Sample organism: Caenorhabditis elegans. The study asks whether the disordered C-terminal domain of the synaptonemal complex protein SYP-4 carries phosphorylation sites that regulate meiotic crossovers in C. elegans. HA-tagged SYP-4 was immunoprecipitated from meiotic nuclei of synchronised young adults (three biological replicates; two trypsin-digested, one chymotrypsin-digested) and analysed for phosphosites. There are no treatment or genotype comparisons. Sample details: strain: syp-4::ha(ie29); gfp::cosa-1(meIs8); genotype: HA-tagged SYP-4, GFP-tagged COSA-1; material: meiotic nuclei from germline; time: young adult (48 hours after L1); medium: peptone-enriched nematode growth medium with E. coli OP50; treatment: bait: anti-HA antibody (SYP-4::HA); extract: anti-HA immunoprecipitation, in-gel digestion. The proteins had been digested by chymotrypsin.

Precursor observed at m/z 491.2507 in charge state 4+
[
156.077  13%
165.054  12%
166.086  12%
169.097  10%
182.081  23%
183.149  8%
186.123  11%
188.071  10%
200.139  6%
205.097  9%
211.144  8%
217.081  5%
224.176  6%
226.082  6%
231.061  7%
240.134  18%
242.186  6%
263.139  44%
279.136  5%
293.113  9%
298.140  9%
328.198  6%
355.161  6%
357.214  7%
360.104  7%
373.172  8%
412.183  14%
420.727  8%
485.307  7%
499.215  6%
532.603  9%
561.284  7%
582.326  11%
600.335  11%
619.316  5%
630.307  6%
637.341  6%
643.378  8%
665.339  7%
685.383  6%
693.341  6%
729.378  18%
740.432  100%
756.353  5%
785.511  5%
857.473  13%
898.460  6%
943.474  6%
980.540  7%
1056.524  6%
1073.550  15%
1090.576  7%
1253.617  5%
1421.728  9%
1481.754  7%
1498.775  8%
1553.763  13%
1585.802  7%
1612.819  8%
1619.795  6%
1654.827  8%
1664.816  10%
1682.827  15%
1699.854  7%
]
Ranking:
1. KVEKDEKSEKPAENSPF, probability 99%
Modifications: none | Elemental formula: C85H136N22O31 | Calculated monoisotopic mass: 1960.9742 Da | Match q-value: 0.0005 | Source protein: Probable RNA methyltransferase Y17G7B.18 (Y17G7B.18, Q9U2R0) | Location: 61-77 | Species: Caenorhabditis elegans | Neutral mass: 1960.974 Da | Specificity: one end was not made by the enzyme | Order not shown by the fragments: K1-E3, S8-E9, K10-E13
Matched peaks:
- y1, 166.086
- y2, 263.139
- b3, 357.214
- b4, 485.307
- b5, 600.335
- b6, 729.378
- b7, 857.473
- b9, 1073.550
- b13, 1498.775
- b14, 1612.819
- b15, 1699.854
- b2-NH3, 211.144
- b5-H2O, 582.326
- b7-NH3(2+), 420.727
- b9-NH3, 1056.524
- b13-NH3, 1481.754
- b15-NH3, 1682.827
- PAE internal, 298.140
- EKD-H2O internal, 355.161
- EKD internal, 373.172
- PAEN internal, 412.183
- PAENS internal, 499.215